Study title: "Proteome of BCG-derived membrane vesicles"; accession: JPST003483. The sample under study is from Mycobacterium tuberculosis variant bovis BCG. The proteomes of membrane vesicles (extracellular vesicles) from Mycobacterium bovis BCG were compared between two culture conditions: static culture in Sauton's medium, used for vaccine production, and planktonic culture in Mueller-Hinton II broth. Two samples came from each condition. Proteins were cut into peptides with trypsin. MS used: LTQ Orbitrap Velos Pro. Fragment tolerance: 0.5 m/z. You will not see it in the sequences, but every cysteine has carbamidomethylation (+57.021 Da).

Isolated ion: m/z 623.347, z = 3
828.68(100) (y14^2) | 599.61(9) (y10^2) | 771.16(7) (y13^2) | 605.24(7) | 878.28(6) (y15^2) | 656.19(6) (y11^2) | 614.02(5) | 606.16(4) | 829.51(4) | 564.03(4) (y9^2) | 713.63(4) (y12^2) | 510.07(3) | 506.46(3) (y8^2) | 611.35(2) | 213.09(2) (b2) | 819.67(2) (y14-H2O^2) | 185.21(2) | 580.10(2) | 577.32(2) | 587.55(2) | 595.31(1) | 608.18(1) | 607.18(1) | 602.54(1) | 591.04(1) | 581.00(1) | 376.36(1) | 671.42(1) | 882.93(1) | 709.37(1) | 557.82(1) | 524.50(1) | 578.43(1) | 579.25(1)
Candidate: LVDDDLADLFLPRPLR
Confidence in the match: very high
Other contenders: none in contention
Modifications: none
Theoretical neutral mass: 1867.0203 Da
Share of listed intensity explained: 75%
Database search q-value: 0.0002